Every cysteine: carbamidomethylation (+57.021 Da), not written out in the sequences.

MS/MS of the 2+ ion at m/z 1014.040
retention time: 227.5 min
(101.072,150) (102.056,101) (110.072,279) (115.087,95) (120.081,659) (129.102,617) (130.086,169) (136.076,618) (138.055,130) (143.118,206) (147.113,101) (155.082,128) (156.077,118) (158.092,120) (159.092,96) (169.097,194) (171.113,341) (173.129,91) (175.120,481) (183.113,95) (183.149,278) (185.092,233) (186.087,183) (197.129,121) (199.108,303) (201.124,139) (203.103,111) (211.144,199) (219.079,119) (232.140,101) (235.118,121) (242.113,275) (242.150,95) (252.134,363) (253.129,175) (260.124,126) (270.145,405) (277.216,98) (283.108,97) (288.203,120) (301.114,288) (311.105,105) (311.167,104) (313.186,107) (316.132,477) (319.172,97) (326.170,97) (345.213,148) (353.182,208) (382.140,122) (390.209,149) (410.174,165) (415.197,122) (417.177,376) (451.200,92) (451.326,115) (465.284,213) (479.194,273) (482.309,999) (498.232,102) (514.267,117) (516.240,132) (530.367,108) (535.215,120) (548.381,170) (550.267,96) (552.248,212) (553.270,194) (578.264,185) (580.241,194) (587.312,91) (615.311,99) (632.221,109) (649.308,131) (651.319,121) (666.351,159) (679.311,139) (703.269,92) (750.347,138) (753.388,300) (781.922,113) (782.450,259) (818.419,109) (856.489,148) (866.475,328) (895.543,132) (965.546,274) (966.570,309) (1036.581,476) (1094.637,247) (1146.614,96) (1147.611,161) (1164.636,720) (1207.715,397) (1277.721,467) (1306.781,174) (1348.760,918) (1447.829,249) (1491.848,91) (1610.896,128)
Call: TPAM[+15.9949]YVAIQAVLSLYASGR
Match confidence: 0.99
Formula: C91H147N23O27S | Monoisotopic mass: 2026.0557 Da | Backbone bonds with an ion: 17 of 18 | Observed mass: 2026.065 Da | Stretches of unproven order: T1-P2
Assignments: y1 = 175.12, y2 = 232.14, y3 = 319.17, y4 = 390.21, y5 = 553.27, y6 = 666.35, y7 = 753.39, y8 = 866.48, y9 = 965.55, y10 = 1036.58, y11 = 1164.64, y12 = 1277.72, y13 = 1348.76, y14 = 1447.83, y15 = 1610.90, b2 = 199.11, b3 = 270.15, b4 = 417.18, b5 = 580.24, b6 = 679.31, b7 = 750.35, y1-17 = 158.09, y11-18 = 1146.61, y11-17 = 1147.61, b3-18 = 252.13, b4-64 = 353.18, b6-64 = 615.31, a2 = 171.11, a3 = 242.15, a5 = 552.25, a6 = 651.32, AIQ internal = 313.19, PAM[+15.9949] internal = 316.13, AM[+15.9949]Y internal = 382.14, M[+15.9949]YV internal = 410.17, PAM[+15.9949]Y internal = 479.19, PAM[+15.9949]YV internal = 578.26, Imm-Q = 101.07, Imm-Y = 136.08

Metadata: Species: Homo sapiens. Experimental condition: material: peripheral blood mononuclear cells; treatment: inflammatory stimulation; extract: nuclear proteins; method: Q Exactive LC-MS/MS. Peptides were fragmented with HCD.